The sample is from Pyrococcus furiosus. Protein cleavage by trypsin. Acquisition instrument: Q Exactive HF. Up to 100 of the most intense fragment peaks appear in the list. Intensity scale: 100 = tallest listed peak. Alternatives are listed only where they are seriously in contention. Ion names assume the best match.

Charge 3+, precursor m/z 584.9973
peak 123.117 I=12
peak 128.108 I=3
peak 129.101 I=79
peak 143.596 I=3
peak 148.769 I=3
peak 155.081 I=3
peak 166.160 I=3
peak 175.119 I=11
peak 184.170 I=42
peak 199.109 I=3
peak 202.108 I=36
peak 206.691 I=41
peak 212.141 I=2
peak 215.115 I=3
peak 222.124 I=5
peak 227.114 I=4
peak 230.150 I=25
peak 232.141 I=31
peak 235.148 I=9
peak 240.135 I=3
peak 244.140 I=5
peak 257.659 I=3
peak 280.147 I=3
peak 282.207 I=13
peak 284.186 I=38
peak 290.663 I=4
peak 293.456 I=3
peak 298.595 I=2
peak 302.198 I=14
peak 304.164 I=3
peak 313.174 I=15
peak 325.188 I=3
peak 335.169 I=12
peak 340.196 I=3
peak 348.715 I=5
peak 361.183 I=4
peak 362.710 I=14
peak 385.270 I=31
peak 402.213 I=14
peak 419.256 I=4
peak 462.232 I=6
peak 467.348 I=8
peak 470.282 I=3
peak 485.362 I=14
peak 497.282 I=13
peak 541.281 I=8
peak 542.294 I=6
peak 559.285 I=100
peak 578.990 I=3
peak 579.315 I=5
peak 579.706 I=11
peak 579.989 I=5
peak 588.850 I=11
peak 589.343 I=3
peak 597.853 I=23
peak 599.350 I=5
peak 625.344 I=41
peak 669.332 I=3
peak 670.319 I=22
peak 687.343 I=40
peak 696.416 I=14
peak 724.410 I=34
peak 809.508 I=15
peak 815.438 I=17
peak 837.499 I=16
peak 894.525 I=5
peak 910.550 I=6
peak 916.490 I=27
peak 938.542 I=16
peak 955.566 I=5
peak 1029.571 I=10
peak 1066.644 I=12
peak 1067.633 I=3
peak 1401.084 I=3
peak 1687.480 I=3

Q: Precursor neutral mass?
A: 1751.970 Da, obtained as 3 × (m/z − 1.00728).

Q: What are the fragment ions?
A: {"internal GP": 155.081, "y1": 175.119, "internal PT": 199.109, "internal TK-H2O": 212.141, "y2-NH3": 215.115, "b2-NH3": 227.114, "internal TK": 230.150, "y2": 232.141, "b2": 244.140, "y5^2": 280.147, "b6^2": 313.174, "internal PVQ": 325.188, "y6-H2O^2": 335.169, "y3": 361.183, "b7^2": 362.710, "b8^2": 419.256, "y4": 462.232, "b5": 497.282, "y5-H2O": 541.281, "y5": 559.285, "p-H2O^3": 578.990, "p-NH3^3": 579.315, "b11-H2O^2": 588.850, "b11-NH3^2": 589.343, "b11^2": 597.853, "b6": 625.344, "y6-H2O": 669.332, "y6-NH3": 670.319, "y6": 687.343, "a7": 696.416, "b7": 724.410, "y7": 815.438, "b8": 837.499, "a9": 910.550, "y8": 916.490, "b9": 938.542, "y9": 1029.571, "b10": 1066.644}

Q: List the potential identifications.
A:
1) SRGPVQVLTKQPTEGR	0.99

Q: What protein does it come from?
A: DNA-directed RNA polymerase subunit beta (PF1564, Q8U0M3), residues 1003 to 1018.